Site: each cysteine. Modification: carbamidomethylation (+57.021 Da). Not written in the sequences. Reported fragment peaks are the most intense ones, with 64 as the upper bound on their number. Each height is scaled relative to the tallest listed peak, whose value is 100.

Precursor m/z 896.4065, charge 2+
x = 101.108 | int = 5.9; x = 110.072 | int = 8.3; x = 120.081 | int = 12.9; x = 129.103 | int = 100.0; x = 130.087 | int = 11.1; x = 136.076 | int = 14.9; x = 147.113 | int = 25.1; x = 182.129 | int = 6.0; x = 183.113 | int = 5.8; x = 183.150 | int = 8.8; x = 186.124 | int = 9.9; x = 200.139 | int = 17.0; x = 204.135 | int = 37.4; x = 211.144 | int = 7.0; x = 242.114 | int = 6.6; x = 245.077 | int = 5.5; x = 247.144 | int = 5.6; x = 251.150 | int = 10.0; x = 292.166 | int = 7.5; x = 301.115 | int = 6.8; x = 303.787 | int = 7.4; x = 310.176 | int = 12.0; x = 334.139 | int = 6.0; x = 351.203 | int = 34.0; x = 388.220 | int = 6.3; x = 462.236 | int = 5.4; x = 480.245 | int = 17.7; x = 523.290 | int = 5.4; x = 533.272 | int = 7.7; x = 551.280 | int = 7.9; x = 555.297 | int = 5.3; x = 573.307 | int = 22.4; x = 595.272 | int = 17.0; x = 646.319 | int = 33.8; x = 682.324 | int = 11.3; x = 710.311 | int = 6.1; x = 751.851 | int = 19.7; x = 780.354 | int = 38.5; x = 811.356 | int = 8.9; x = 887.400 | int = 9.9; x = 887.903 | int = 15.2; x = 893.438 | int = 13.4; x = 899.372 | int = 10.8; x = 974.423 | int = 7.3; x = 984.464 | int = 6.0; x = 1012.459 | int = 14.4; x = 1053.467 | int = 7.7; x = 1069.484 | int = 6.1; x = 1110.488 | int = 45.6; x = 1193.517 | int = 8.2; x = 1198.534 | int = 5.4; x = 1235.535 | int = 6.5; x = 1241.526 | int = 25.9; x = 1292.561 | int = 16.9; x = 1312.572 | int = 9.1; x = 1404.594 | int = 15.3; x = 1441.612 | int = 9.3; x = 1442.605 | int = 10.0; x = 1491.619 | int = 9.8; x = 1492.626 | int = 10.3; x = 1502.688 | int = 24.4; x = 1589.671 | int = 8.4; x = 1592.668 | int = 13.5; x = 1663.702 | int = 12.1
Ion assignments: 101.108 = a1, 120.081 = immonium F, 129.103 = y1-18, 130.087 = y1-17, 136.076 = immonium Y, 147.113 = y1, 182.129 = b2-18, 183.113 = b2-17, 186.124 = y2-18, 200.139 = b2, 204.135 = y2, 245.077 = int(DE), 301.115 = int(GQD), 334.139 = int(EFG), 351.203 = y3, 388.220 = b4, 462.236 = y4-18, 480.245 = y4, 523.290 = a5, 533.272 = b5-18, 551.280 = b5, 595.272 = y5, 682.324 = b6, 780.354 = y7, 887.400 = parent-18(2+), 887.903 = parent-18(2+)+i, 893.438 = y8, 899.372 = b8, 984.464 = a9, 1012.459 = b9, 1053.467 = y9, 1069.484 = b10, 1110.488 = y10, 1241.526 = y11, 1312.572 = b12, 1404.594 = y12, 1441.612 = b13, 1442.605 = b13+i, 1491.619 = y13, 1492.626 = y13+i, 1592.668 = y14, 1663.702 = y15
Ranking:
* KATSYMGCIGQDEFGK (99%)
Molecular formula: C76H118N20O26S2
Monoisotopic mass: 1790.7968 Da
Intensity explained: 73%
Bonds covered: 15 of 15
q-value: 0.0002
Neutral mass: 1790.798 Da

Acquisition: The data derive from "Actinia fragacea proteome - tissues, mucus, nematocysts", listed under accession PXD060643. Sample species: Actinia fragacea. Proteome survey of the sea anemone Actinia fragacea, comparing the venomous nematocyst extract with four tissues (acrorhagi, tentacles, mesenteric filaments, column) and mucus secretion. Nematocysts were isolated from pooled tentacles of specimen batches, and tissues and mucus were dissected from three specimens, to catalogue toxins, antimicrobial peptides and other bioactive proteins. Experimental condition: extract: SDT buffer protein extract, trypsin digest. Proteins were subjected to digestion with trypsin. Instrument = Q Exactive HF; fragmentation = HCD.